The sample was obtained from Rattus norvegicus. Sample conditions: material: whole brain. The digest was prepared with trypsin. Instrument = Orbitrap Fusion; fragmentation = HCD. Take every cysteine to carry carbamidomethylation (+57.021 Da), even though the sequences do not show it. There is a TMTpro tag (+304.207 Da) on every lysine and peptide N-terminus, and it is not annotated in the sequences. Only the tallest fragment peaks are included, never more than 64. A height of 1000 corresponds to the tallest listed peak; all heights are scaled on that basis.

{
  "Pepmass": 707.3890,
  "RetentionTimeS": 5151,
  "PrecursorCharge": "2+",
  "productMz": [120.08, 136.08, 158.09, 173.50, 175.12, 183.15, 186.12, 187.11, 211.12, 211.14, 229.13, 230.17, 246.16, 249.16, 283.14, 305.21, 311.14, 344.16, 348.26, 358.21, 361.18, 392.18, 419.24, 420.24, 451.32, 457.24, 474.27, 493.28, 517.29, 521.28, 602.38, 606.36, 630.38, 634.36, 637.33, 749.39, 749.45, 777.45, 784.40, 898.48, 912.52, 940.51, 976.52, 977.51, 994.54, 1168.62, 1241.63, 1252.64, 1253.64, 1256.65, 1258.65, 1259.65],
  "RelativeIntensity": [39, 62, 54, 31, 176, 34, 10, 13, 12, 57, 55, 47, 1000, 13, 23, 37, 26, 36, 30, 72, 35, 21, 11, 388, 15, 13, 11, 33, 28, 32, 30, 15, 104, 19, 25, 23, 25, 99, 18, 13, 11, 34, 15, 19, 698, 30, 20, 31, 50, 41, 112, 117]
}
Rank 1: DPLFYLDAR
How sure: 0.99
Molecular formula: C60[13C]7H101N13[15N]2O18 | Calculated monoisotopic mass: 1412.7625 Da | Matched intensity: 84% | Bond coverage: 8 of 8 | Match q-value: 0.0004 | Observed mass: 1412.763 Da | Residues the ladder does not order: none
Fragment matches: 175.12 -> y1, 246.16 -> y2, 361.18 -> y3, 474.27 -> y4, 637.33 -> y5, 784.40 -> y6, 994.54 -> y8, 420.24 -> b1, 517.29 -> b2, 630.38 -> b3, 777.45 -> b4, 940.51 -> b5, 1168.62 -> b7, 158.09 -> y1-NH3, 229.13 -> y2-NH3, 344.16 -> y3-NH3, 457.24 -> y4-NH3, 976.52 -> y8-H2O, 977.51 -> y8-NH3, 602.38 -> a3, 749.45 -> a4, 912.52 -> a5, 183.15 -> internal PL-CO, 211.14 -> internal PL, 283.14 -> internal FY-CO, 311.14 -> internal FY, 358.21 -> internal PLF, 392.18 -> internal YLD, 521.28 -> internal PLFY, 634.36 -> internal PLFYL, 749.39 -> internal PLFYLD, 120.08 -> imm F, 136.08 -> imm Y, 305.21 -> cleaved tag